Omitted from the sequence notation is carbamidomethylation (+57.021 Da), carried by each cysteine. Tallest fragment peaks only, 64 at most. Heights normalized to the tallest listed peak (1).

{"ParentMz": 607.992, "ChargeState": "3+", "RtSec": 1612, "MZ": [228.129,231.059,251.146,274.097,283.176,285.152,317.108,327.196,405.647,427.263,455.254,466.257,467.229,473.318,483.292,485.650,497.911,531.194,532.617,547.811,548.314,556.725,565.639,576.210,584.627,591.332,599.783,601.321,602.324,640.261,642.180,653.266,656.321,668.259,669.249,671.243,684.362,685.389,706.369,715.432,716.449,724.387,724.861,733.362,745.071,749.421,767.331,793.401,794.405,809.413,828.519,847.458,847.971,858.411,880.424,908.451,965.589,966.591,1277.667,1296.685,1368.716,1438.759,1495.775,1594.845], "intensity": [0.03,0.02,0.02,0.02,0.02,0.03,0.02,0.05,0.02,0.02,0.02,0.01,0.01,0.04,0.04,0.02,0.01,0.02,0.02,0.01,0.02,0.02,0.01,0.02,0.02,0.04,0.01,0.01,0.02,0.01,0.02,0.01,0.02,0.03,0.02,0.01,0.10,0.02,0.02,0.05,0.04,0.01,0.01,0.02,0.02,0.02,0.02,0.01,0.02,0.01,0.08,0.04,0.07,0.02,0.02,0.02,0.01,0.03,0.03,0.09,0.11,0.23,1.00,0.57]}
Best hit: GAVVGAADSEHIELVAKR
Est. probability: 99%
Monoisotopic mass: 1820.9745 Da | Backbone bonds with an ion: 13 of 17
Peak labels: 228.129 is b3 | 251.146 is int(HI) | 327.196 is b4 | 427.263 is a6 | 455.254 is b6 | 473.318 is y4 | 483.292 is y8^2+ | 547.811 is y9^2+ | 548.314 is y9^2+ 13C | 591.332 is y10^2+ | 602.324 is p-NH3^3+ | 684.362 is y12^2+ | 715.432 is y6 | 724.861 is b15^2+ | 828.519 is y7 | 847.458 is y16^2+ | 965.589 is y8 | 1296.685 is y11 | 1438.759 is y13 | 1495.775 is y14 | 1594.845 is y15

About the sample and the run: The peptides result from digestion with trypsin.